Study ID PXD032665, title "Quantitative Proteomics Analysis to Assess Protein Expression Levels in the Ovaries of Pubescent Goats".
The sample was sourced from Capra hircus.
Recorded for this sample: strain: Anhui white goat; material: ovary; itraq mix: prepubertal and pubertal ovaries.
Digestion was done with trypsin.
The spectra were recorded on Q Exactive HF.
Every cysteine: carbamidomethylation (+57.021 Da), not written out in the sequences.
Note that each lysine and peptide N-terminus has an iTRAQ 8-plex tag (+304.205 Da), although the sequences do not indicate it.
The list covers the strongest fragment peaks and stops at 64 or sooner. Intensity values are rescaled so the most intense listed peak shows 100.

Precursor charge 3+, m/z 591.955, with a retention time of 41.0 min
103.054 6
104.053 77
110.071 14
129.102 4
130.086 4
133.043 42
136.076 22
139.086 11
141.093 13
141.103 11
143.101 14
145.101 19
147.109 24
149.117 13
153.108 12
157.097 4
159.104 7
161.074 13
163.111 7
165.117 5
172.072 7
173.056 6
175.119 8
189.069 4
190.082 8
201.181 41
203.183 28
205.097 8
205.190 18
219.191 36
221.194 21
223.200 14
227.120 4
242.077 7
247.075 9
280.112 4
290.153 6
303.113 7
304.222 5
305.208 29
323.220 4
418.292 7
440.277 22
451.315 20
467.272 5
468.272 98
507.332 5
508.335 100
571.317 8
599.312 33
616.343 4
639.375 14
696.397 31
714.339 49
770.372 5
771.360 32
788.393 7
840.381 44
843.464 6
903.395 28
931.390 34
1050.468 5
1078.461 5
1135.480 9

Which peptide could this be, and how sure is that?
YMDGCFGMGK
P(correct): 99%
Close rivals: none close

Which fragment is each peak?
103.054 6 ?
104.053 77 immonium M
110.071 14 ?
129.102 4 ?
130.086 4 ?
133.043 42 immonium C(cam)
136.076 22 immonium Y
139.086 11 ?
141.093 13 ?
141.103 11 ?
143.101 14 ?
145.101 19 ?
147.109 24 ?
149.117 13 ?
153.108 12 ?
157.097 4 ?
159.104 7 ?
161.074 13 int. GM-CO
163.111 7 ?
165.117 5 ?
172.072 7 ?
173.056 6 int. DG
175.119 8 ?
189.069 4 int. GM
190.082 8 ?
201.181 41 ?
203.183 28 ?
205.097 8 int. FG
205.190 18 ?
219.191 36 ?
221.194 21 ?
223.200 14 ?
227.120 4 ?
242.077 7 ?
247.075 9 int. MD
280.112 4 ?
290.153 6 ?
303.113 7 ?
304.222 5 ?
305.208 29 ?
323.220 4 ?
418.292 7 ?
440.277 22 a1
451.315 20 y1
467.272 5 ?
468.272 98 b1
507.332 5 ?
508.335 100 y2
571.317 8 a2
599.312 33 b2
616.343 4 ?
639.375 14 y3
696.397 31 y4
714.339 49 b3
770.372 5 ?
771.360 32 b4
788.393 7 ?
840.381 44 ?
843.464 6 y5
903.395 28 a5
931.390 34 b5
1050.468 5 a6
1078.461 5 b6
1135.480 9 b7

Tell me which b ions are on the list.
b1, b2, b3, b4, b5, b6 and b7.

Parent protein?
Amine oxidase (LOC102168295, A0A452DSW4), residues 384 to 393.

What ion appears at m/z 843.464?
The peak at m/z 843.464 is the ion y5, which here means the last 5 residues (FGMGK), charge 1+.

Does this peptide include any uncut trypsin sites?
None present.